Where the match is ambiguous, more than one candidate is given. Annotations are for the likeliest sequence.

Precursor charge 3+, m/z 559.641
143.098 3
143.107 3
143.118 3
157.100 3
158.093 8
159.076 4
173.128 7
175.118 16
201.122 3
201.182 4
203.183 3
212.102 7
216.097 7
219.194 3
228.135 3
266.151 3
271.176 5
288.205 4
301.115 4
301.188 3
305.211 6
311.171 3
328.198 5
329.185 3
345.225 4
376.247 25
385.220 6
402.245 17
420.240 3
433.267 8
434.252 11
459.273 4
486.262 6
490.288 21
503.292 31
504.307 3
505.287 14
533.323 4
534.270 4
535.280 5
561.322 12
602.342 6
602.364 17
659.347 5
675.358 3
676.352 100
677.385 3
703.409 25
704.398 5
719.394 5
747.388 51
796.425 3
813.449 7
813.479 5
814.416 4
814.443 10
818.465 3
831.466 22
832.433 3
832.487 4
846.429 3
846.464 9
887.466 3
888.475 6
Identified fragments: [(175.118, "y1 +R"), (288.205, "y2 +L"), (345.225, "y3 +G"), (402.245, "y4 +G"), (503.292, "y5 +T"), (602.364, "y6 +V"), (703.409, "y7 +T"), (831.466, "y8 +Q"), (376.247, "b1 +(itraq8)-A"), (433.267, "b2 +G"), (490.288, "b3 +G"), (561.322, "b4 +A"), (676.352, "b5 +D"), (747.388, "b6 +A"), (846.464, "b7 +V"), (158.093, "y1-NH3"), (271.176, "y2-NH3"), (328.198, "y3-NH3"), (385.220, "y4-NH3"), (486.262, "y5-NH3"), (813.449, "y8-H2O"), (814.443, "y8-NH3"), (719.394, "a6"), (818.465, "a7"), (159.076, "int(TG)"), (173.128, "int(TV-CO)"), (201.122, "int(TV)"), (216.097, "int(TGG)"), (228.135, "int(VQ)"), (301.115, "int(GGAD)"), (305.211, "whole tag")]
Rank 1: (itraq8)-AGGADAVQTVTGGLR 99%
Mods: an iTRAQ 8-plex tag on the N-terminus
Elemental formula: C63[13C]7H121N22[15N]O24
Calculated mass: 1675.9160 Da
Share of listed intensity explained: 76%
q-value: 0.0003
From protein: EH domain containing 4 (EHD4, A0ABI7XMM9)
Taxon: Felis catus
Precursor neutral mass: 1675.901 Da
Residues the ladder does not order: none

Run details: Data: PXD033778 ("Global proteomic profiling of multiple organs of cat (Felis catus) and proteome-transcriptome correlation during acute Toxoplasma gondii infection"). The sample analysed here came from Felis catus. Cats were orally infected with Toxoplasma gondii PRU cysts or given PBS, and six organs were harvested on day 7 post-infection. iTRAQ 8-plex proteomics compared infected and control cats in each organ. Digestion was done with trypsin. Note that the instrument was TripleTOF 5600.